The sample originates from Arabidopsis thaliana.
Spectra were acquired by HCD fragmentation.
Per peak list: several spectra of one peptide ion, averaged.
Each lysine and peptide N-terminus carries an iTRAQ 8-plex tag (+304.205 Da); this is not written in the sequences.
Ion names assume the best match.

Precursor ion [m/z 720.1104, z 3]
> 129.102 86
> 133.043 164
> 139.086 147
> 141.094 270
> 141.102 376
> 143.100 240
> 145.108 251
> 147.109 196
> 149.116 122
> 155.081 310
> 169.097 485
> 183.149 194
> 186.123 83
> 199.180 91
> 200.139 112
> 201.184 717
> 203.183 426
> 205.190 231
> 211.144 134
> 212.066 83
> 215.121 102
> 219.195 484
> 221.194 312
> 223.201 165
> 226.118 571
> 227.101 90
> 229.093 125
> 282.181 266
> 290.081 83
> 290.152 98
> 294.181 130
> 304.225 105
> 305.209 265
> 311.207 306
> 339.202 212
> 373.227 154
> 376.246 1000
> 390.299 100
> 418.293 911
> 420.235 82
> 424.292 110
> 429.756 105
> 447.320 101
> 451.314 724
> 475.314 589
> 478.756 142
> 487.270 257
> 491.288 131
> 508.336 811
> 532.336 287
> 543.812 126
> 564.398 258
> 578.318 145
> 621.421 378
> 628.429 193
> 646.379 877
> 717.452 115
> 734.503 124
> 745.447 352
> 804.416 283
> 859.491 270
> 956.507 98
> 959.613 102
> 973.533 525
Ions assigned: 226.118 int. GPA; 282.181 int. PAL; 305.209 cleaved tag; 339.202 int. IGPA; 376.246 b1; 447.320 a2; 451.314 y1; 475.314 b2; 508.336 y2; 532.336 b3; 621.421 y3; 646.379 b4; 717.452 a5; 734.503 y4; 745.447 b5; 859.491 b6; 956.507 b7-NH3; 959.613 y7; 973.533 b7
Shortlist:
* AVGNVNNIIGPALIGK	99%
Modified residues: only the fixed ones
Formula: C83[13C]14H168N26[15N]2O26
Calculated monoisotopic mass: 2157.3095 Da
Share of listed intensity explained: 44%
Protein match: Bifunctional enolase 2/transcriptional activator (ENO2, P25696)
Protein positions: 66-81
Order not fixed by the main ion series: G10-A12